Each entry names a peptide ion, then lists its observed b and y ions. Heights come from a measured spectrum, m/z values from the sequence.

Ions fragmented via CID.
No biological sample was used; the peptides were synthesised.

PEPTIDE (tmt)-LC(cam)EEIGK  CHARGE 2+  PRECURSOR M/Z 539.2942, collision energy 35
204.134(0.300) <y2>,
317.218(0.320) <y3>,
343.254(0.050) <b1>,
446.261(0.100) <y4>,
503.285(0.100) <b2>,
575.304(0.010) <y5>,
632.328(0.270) <b3>,
735.334(0.050) <y6>,
761.370(1.000) <b4>,
874.454(0.600) <b5>,
931.476(0.290) <b6>

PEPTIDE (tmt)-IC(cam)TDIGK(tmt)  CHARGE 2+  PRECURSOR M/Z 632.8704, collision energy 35
343.254(0.220) <b1>,
376.276(0.100) <y1>,
433.297(0.250) <y2>,
503.285(0.130) <b2>,
546.381(1.000) <y3>,
604.333(0.130) <b3>,
661.408(0.130) <y4>,
719.360(0.970) <b4>,
762.456(0.150) <y5>,
832.444(0.150) <b5>,
889.465(0.060) <b6>,
922.487(0.570) <y6>

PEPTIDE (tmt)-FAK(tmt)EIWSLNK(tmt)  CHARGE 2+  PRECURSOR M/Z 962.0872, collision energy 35
376.276(0.240) <y1>,
377.239(0.150) <b1>,
448.276(0.090) <b2>,
490.319(0.330) <y2>,
524.334(0.060) <b5++>,
603.403(0.270) <y3>,
617.373(0.070) <b6++>,
660.889(0.090) <b7++>,
690.435(0.630) <y4>,
717.431(0.030) <b8++>,
738.453(0.100) <y8++>,
774.453(0.520) <b9++>,
805.534(0.470) <b3>,
876.514(1.000) <y5>,
934.576(0.900) <b4>,
989.598(0.480) <y6>,
1047.660(0.700) <b5>,
1118.641(0.400) <y7>,
1233.740(0.470) <b6>,
1320.772(0.260) <b7>,
1433.856(0.180) <b8>,
1475.899(0.140) <y8>,
1546.936(0.200) <y9>,
1547.899(0.400) <b9>